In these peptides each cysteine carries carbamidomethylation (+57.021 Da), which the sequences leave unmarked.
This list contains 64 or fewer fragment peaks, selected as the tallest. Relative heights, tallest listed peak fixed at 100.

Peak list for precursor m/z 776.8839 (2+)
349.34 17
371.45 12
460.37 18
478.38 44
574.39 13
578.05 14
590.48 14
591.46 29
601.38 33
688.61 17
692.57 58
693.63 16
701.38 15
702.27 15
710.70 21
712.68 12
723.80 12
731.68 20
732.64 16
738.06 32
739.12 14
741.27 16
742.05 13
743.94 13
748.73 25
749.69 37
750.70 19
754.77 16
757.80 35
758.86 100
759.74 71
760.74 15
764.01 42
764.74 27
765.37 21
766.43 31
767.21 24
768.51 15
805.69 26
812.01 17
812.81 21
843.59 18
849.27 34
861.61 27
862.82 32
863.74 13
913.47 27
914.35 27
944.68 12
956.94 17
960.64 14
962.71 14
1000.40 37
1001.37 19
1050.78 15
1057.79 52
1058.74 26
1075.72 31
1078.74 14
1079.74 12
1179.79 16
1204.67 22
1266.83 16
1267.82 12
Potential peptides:
1. GSAASTCILTIESKN[+0.9840] | good
Modifications: deamidation on N15; Calculated mass: 1551.7450 Da; Precursor error: +5.3 ppm; Share of listed intensity explained: 36%; Cleavages seen: 10 of 14; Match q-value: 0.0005; From protein: Nexilin (NEXN, Q0ZGT2); Taxon: Homo sapiens; Observed mass: 1551.753 Da
Explained peaks:
mz,ion
349.34,y3
460.37,y4-H2O
478.38,y4
574.39,y5-NH3
590.48,y10 2+
591.46,y5
692.57,y6
693.63,y6 iso1
710.70,b14 2+
748.73,y14 2+
805.69,y7
843.59,b9-H2O
861.61,b9
944.68,b10-H2O
962.71,b10
1057.79,b11-H2O
1058.74,b11-H2O iso1
1075.72,b11
1078.74,y9
1079.74,y9 iso1
1179.79,y10
1204.67,b12
1266.83,y11
1267.82,y11 iso1

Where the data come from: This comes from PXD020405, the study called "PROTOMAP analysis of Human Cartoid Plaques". The origin of the sample is Homo sapiens. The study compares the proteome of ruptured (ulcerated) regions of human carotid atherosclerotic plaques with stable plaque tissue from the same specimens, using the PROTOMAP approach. 100 µg protein extract separated on 10% SDS-PAGE; each lane cut into 22 bands, in-gel trypsin digestion; label-free LC-MS/MS on LTQ or LTQ Orbitrap Velos. The sample: material: carotid atherosclerotic plaque tissue; clinical group: carotid atherosclerosis; method: SDS-PAGE in-gel tryptic digest, label-free LC-MS/MS; fraction: gel band 6. The peptides result from digestion with trypsin. Fragmentation was carried out by CID. Fragment masses are of low resolution, good to about 0.5 m/z.